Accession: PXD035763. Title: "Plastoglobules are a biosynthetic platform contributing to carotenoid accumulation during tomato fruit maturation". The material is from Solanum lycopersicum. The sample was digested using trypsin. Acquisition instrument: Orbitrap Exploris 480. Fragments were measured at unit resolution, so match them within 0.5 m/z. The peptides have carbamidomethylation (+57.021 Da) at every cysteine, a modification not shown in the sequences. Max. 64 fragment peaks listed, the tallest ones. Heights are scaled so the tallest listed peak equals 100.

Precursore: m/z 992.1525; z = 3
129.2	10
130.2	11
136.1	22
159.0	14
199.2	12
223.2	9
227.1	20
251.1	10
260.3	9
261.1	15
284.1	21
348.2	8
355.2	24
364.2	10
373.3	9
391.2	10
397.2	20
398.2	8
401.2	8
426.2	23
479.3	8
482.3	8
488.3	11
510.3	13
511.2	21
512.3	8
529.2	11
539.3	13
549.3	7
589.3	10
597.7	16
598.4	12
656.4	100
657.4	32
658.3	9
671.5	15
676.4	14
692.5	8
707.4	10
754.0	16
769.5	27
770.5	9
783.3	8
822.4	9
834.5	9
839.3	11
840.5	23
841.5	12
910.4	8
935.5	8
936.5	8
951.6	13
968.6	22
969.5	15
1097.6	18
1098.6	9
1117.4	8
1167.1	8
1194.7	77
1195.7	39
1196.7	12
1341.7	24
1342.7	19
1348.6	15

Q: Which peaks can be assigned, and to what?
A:
260.3: y2 +LK
373.3: y3 +L
488.3: y4 +D
656.4: y6 +PA
769.5: y7 +L
840.5: y8 +A
968.6: y9 +Q
1097.6: y10 +E
549.3: y10^2
1194.7: y11 +P
1341.7: y12 +F
671.5: y12^2
935.5: y16^2
1167.1: y21^2
251.1: b2 +YS
511.2: b4 +ME
1348.6: b12
129.2: y1-H2O
951.6: y9-NH3
364.2: b3-H2O
783.3: b7-NH3
223.2: a2
822.4: y22^3 or y8-H2O
136.1: imm(Y)
159.0: imm(W)
512.3: b4 M+1
657.4: y6 M+1
770.5: y7 M+1
841.5: y8 M+1
969.5: y9 M+1
1098.6: y10 M+1
1195.7: y11 M+1
1342.7: y12 M+1

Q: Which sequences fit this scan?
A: YSMEMSAAAYKDWVFPEQALPADLLK (99%)

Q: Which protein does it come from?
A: Linoleate 9S-lipoxygenase B (LOX1.2, P38416), residues 583 to 608 (shared; other genes: 2).

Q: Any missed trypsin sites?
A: The number of missed sites is 1: after K11.

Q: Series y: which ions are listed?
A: y2, y3, y4, y6, y7, y8, y9, y10, y11, y12, y16 and y21.

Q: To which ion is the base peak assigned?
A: Assignment for m/z 656.4: y6, i.e. the last 6 residues (PADLLK), charge 1+.